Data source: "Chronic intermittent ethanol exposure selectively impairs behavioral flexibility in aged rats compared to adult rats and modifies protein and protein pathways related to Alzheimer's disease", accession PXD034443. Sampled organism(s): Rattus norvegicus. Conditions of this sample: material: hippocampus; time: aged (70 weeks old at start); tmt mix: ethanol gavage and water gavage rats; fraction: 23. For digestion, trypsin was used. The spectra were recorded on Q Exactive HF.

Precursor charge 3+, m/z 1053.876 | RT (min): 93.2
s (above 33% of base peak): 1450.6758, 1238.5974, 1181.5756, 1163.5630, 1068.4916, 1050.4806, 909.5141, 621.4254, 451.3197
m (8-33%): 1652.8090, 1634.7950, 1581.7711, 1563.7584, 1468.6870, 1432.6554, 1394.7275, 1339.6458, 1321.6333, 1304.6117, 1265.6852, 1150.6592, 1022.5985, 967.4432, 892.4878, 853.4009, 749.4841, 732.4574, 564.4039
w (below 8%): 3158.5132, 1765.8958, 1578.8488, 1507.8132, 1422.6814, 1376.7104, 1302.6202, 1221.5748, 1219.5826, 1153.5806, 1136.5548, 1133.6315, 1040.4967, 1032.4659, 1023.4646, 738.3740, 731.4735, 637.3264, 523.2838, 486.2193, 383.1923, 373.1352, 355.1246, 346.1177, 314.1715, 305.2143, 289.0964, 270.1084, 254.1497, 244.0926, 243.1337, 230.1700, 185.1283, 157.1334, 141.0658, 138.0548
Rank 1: (tmtpro)-W(diox)NTDNTLGTEIAIEDQIC(cam)QGLK(tmtpro) (confidence 90%)
Mods: a TMTpro tag on the N-terminus, dioxidation on W1, carbamidomethylation on C18 and a TMTpro tag on K22
Intensity explained: 92%
Backbone bonds with an ion: 21 of 21
Protein match: Non-selective voltage-gated ion channel VDAC2 (Vdac2, P81155)
Protein positions: 87-108
Taxon: Rattus norvegicus
Measured neutral mass: 3158.606 Da
Peaks accounted for:
b6: 1068.49
y5: 909.51
b7: 1181.58
y1: 451.32
y3: 621.43
b10-H2O: 1450.68
b6-H2O: 1050.48
b7-H2O: 1163.56
b8: 1238.60
b10: 1468.69
b9-H2O: 1321.63
b5: 967.44
b4: 853.40
b9: 1339.65
y6: 1022.60
b11: 1581.77
y4: 749.48
b12: 1652.81
y2: 564.40
y9: 1394.73
y8: 1265.69
b12-H2O: 1634.80
b11-H2O: 1563.76
y4-NH3: 732.46
y5-NH3: 892.49
y7: 1150.66
y10: 1507.81
b3: 738.37
y7-NH3: 1133.63
a6: 1040.50
internal EDQ: 373.14
b8-NH3: 1221.57
y11: 1578.85
internal DQ: 244.09
b2: 637.33
a7: 1153.58
y9-H2O: 1376.71
internal EI: 243.13
internal IEDQ: 486.22
internal EDQ-H2O: 355.12
intact tag: 305.21
b13: 1765.90
b1: 523.28
internal IA: 185.13
internal IA-CO: 157.13
internal C(cam)QG: 346.12
internal C(cam)Q: 289.10
internal EIA: 314.17
y4-H2O: 731.47